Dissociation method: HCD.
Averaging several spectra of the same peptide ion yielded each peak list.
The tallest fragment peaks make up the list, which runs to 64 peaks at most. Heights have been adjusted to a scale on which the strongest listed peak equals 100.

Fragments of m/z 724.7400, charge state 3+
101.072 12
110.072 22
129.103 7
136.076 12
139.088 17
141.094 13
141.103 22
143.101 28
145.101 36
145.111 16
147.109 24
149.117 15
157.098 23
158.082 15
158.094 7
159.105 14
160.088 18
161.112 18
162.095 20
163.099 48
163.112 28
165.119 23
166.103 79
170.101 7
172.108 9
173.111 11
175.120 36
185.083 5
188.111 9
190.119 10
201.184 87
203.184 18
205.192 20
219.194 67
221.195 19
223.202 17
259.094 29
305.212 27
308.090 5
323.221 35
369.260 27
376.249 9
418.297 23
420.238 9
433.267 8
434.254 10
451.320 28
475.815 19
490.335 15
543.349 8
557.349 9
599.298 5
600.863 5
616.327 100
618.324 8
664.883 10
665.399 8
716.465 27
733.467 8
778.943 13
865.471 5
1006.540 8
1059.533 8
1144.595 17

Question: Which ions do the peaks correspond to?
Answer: 101.072 is Imm-Q; 136.076 is Imm-Y; 158.094 is y1-NH3; 175.120 is y1; 305.212 is tag ion; 369.260 is b1^2; 475.815 is b3^2; 557.349 is b4^2; 599.298 is y5-NH3; 600.863 is b5^2; 616.327 is y5; 664.883 is b6^2; 778.943 is b8^2; 1059.533 is y9

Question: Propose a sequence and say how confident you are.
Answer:
* (+304.21)-K(+304.21)VNYSQIDPALC(+57.02)R (almost certain)